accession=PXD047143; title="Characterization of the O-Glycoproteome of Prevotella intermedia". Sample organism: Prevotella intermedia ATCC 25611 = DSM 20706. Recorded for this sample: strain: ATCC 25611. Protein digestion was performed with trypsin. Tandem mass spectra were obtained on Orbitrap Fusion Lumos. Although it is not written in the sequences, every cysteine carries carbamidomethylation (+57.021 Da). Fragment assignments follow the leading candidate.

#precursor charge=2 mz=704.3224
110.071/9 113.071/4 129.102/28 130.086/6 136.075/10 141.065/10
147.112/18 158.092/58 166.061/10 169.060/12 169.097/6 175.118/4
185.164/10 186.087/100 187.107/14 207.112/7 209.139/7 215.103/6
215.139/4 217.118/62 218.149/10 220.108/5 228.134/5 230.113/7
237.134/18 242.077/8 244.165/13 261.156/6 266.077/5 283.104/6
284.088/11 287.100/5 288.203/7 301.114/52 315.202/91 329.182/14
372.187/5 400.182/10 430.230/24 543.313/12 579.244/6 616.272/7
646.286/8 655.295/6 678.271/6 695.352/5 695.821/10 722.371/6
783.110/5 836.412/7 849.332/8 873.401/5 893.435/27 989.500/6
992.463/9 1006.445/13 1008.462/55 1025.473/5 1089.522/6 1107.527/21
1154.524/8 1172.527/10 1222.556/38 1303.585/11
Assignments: none made
Proposed peptides: not identified
Precursor neutral mass: 1406.630 Da